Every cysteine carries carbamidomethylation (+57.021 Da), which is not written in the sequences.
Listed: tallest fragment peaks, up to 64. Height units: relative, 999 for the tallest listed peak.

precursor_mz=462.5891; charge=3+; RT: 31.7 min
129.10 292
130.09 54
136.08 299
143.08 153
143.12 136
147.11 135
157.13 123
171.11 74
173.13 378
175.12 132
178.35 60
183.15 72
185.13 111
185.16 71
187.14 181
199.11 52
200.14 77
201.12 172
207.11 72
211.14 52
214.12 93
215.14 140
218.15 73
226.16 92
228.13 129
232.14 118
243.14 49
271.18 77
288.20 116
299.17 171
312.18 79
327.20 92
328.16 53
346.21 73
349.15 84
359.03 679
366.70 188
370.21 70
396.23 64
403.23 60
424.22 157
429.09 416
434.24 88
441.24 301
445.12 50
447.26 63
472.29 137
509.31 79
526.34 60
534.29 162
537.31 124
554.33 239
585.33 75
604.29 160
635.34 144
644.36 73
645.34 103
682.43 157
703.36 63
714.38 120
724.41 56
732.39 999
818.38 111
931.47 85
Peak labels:
mz,ion
129.10,a1+
136.08,immonium Y
175.12,y1+
200.14,a2+
228.13,b2+
312.18,y2+
604.29,y4+
703.36,y5+
818.38,y6+
931.47,y7+
Proposed sequence: [Carbamyl]-LAKVLDVYEHR
Conf.: possible, 45%
Runners-up: LAK[Carbamyl]VLDVYEHR (unlikely, 20%)
The peaks do not settle the modification site.
Observed mass: 1384.745 Da

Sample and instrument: The sample comes from Arabidopsis thaliana. Total protein from 11-day-old whole seedlings, chloroform-methanol precipitation, urea lysis, DTT/iodoacetamide, overnight tryptic digestion, C18 desalting; label-free LC-MS/MS on an Orbitrap Fusion Lumos. Conditions of this sample: material: whole seedlings; time: 11 days old. Digestion enzyme: trypsin. Instrument: Orbitrap Fusion Lumos (fragmentation by HCD).